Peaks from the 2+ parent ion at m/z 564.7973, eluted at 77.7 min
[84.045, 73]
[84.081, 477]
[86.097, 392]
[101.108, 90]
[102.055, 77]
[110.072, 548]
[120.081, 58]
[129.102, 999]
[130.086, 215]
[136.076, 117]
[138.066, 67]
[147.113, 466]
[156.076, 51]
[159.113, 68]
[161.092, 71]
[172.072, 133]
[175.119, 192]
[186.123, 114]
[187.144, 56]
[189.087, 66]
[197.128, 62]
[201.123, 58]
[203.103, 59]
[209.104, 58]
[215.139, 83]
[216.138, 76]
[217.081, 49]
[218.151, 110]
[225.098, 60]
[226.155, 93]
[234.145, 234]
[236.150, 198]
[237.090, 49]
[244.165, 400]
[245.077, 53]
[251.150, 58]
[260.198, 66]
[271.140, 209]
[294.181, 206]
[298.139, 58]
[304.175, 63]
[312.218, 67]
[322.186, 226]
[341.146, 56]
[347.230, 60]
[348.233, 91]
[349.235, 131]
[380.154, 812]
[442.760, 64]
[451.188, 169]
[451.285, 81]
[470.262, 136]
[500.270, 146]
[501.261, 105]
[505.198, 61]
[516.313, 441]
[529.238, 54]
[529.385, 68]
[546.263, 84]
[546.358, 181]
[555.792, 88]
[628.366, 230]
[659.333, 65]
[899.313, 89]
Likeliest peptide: TSDNKLPEPK, probable, 90%
Theoretical neutral mass: 1127.5823 Da
Matched intensity: 37%
Cleavages seen: 4 of 9
Protein match: Protein PRRC2C (prrc2c, A0ACD6B7S9)
Residues: 1984-1993
Organism: Danio rerio
Peaks accounted for:
- y1, 147.113
- y2, 244.165
- y4, 470.262
- b2, 189.087
- b6, 659.333
- y1-H2O, 129.102
- y1-NH3, 130.086
- y2-H2O, 226.155
- a2, 161.092
- p-H2O²⁺, 555.792
- E-H2O immonium, 84.045
- K-NH3 immonium, 84.081
- L/I immonium, 86.097
- K immonium, 101.108
- E immonium, 102.055

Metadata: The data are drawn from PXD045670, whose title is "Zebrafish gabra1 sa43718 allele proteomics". Organism: Danio rerio. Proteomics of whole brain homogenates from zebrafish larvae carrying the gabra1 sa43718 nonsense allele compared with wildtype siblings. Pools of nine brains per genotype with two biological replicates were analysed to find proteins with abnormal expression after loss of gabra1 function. Sample conditions: material: whole brain homogenate. Digestion of the proteins employed trypsin. Run on Q Exactive.